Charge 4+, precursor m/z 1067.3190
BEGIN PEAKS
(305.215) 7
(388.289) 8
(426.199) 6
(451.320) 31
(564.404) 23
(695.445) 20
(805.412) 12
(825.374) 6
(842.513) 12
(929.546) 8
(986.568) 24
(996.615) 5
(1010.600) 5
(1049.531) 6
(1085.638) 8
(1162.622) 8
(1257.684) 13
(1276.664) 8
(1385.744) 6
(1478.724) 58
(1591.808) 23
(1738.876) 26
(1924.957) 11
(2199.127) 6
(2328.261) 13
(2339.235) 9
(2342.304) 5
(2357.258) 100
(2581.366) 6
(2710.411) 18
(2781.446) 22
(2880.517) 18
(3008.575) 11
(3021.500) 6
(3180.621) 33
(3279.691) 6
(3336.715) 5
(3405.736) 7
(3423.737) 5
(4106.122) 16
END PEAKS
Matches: {"[TMTpro]-NRDDMLLNSDIFWK[TMTpro]PQEAVQGDVGSFMIK[TMTpro]": "confident, 99%"}
Modified residues: a TMTpro tag on the N-terminus, a TMTpro tag on K14 and a TMTpro tag on K29
Calculated monoisotopic mass: 4265.2435 Da
Error: +0.8 ppm
Bond coverage: 18 of 28
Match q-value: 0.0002
Protein match: 2-hydroxyacyl-CoA lyase 2 (Ilvbl, A6K931)
Residues: 416-444
Measured neutral mass: 4265.247 Da
Annotation:
- 451.320: y1
- 564.404: y2
- 695.445: y3
- 842.513: y4
- 929.546: y5
- 986.568: y6
- 1085.638: y7
- 1257.684: y9
- 1385.744: y10
- 2342.304: y16
- 805.412: b4
- 1049.531: b6
- 1162.622: b7
- 1276.664: b8
- 1478.724: b10
- 1591.808: b11
- 1738.876: b12
- 1924.957: b13
- 2357.258: b14
- 2339.235: b14-H2O
- 426.199: int PQEA
- 305.215: whole tag

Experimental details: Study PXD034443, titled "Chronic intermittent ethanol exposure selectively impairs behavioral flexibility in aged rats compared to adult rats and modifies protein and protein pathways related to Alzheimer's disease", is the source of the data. Organism of origin: Rattus norvegicus. Recorded for this sample: material: hippocampus; time: aged (70 weeks old at start); tmt mix: ethanol gavage and water gavage rats; fraction: 7. Enzyme used for proteolysis: trypsin. Tandem mass spectra were obtained on Q Exactive HF.